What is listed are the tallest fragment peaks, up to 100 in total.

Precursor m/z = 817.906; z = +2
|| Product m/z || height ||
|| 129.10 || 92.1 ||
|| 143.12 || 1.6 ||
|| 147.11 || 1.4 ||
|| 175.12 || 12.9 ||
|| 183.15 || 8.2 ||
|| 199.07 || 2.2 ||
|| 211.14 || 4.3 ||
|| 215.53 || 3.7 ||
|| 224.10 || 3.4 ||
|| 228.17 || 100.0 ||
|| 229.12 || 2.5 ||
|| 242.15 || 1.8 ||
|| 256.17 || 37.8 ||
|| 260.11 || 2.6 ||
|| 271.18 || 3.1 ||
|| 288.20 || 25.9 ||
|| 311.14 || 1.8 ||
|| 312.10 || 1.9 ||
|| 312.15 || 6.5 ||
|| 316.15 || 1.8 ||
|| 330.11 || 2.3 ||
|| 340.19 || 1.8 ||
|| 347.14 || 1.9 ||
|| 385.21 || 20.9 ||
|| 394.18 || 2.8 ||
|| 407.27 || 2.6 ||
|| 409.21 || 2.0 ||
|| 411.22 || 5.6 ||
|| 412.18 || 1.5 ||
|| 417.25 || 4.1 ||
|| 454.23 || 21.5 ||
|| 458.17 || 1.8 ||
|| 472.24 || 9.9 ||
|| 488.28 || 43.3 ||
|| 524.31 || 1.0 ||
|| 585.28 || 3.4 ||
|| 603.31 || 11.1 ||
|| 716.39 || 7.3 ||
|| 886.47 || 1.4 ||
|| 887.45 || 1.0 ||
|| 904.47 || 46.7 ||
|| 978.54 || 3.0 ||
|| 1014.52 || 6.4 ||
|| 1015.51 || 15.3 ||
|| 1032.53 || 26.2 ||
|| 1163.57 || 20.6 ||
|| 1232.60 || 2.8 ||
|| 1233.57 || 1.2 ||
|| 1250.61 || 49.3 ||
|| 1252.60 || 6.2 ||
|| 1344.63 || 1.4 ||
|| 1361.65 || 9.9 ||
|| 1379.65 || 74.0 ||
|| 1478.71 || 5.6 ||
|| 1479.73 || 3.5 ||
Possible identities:
#1 [+57.0215]-VVESMQSTLDAEIR	0.85
Modifications: carbamidomethylation on the N-terminus; Chemical formula: C67H115N19O26S; Calculated mass: 1633.7981 Da; Share of listed intensity explained: 90%; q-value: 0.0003; Measured neutral mass: 1633.797 Da
Peak annotations:
175.12,y1
288.20,y2
417.25,y3
488.28,y4
603.31,y5
716.39,y6
904.47,y8
1032.53,y9
1163.57,y10
1250.61,y11
1379.65,y12
1478.71,y13
256.17,b2
385.21,b3
472.24,b4
271.18,y2-NH3
886.47,y8-H2O
887.45,y8-NH3
1014.52,y9-H2O
1015.51,y9-NH3
1232.60,y11-H2O
1233.57,y11-NH3
1361.65,y12-H2O
454.23,b4-H2O
129.10,a1
228.17,a2
229.12,int(VE)
260.11,int(MQ)
316.15,int(VES)
347.14,int(SMQ)

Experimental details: Organism(s): Mus musculus. Experimental condition: strain: C57BL/6; material: knee joint cartilage; health: osteoarthritis (anterior cruciate ligament transection). Cleaved with trypsin. Instrument for these spectra: Q Exactive HF.